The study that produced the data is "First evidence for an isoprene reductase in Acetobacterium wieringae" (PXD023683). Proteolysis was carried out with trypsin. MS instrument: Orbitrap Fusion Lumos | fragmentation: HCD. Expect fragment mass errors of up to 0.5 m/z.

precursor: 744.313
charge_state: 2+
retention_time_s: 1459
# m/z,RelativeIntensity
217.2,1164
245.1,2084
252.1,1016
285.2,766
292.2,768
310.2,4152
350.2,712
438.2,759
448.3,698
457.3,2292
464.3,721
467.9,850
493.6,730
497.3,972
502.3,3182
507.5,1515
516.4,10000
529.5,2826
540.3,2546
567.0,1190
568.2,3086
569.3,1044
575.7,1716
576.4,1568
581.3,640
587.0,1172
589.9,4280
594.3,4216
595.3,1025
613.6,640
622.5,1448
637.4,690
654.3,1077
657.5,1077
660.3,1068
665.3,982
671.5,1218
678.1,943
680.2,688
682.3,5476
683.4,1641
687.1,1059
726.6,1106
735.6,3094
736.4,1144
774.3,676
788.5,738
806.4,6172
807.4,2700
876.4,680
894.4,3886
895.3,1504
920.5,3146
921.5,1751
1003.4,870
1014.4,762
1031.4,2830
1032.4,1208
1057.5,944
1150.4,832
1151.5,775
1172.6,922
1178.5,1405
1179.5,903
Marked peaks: 310.2: y_2 +YK, 457.3: y_3 +F, 594.3: y_4 +H, 806.4: y_6 +PD, 920.5: y_7 +N, 1057.5: y_8 +H, 529.5: y_8++, 1172.6: y_9 +D, 587.0: y_9++, 622.5: y_10++ +A, 687.1: y_11++ +E, 245.1: b_2 +DE, 568.2: b_5 +ADH, 682.3: b_6 +N, 894.4: b_8 +PD, 1031.4: b_9 +H, 516.4: b_9++, 1178.5: b_10 +F, 589.9: b_10++, 671.5: b_11++ +Y, 292.2: y_2-H2O, 576.4: y_4-H2O, 788.5: y_6-H2O, 665.3: b_6-NH3, 876.4: b_8-H2O, 1014.4: b_9-NH3, 217.2: a_2, 540.3: a_5, 735.6: precursor-H2O++, 569.3: b_5 13C, 595.3: y_4 13C, 683.4: b_6 13C, 807.4: y_6 13C, 895.3: b_8 13C, 921.5: y_7 13C, 1032.4: b_9 13C, 1179.5: b_10 13C
Candidate: DEADHNPDHFYK
How sure: firm
Molecular formula: C65H86N18O23 | Theoretical neutral mass: 1486.6113 Da | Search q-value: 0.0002 | Neutral mass: 1486.611 Da | Order taken from the database: P7-D8